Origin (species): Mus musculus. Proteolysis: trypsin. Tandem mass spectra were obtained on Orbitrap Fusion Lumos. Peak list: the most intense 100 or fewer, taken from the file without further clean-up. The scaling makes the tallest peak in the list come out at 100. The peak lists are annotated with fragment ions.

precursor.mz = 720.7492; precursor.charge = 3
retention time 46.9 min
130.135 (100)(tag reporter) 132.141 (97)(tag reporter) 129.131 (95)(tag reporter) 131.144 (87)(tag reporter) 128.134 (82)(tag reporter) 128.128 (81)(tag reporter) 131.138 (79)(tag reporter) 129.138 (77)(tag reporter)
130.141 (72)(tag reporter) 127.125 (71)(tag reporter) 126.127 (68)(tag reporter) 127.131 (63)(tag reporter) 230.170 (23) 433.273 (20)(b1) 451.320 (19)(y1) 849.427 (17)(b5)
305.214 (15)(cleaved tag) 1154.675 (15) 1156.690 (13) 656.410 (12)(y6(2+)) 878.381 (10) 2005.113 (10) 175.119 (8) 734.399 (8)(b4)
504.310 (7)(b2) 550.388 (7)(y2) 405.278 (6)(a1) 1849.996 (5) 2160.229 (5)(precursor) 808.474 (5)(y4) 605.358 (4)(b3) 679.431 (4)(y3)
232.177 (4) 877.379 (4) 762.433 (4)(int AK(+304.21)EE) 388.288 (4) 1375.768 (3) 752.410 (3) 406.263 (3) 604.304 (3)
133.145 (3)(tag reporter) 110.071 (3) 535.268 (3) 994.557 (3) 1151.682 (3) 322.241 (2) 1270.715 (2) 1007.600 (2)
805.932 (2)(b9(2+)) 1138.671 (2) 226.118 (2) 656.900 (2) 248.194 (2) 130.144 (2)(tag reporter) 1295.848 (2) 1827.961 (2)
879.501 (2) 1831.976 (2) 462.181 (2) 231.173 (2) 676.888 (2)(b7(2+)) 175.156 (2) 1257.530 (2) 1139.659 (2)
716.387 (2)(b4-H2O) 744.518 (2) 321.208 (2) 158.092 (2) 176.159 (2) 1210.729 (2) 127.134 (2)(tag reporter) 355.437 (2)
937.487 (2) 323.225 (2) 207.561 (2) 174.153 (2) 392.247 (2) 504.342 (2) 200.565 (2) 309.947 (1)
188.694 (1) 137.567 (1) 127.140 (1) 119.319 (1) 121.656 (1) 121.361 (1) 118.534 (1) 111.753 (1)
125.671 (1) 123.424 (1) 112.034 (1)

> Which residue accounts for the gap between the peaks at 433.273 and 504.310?
Delta = 71.037; match: alanine (A) (residue mass 71.037).

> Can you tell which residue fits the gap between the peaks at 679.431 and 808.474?
The match is glutamate (E): gap 129.043, residue mass 129.043.

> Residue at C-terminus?
K = lysine.

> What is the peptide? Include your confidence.
(+304.21)-QATEN(+0.98)AK(+304.21)EEVK(+304.21) [99%]

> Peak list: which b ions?
b1, b2, b3, b4, b5, b7 and b9.

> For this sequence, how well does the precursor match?
+0.1 ppm, based on a calculated m/z of 720.7491.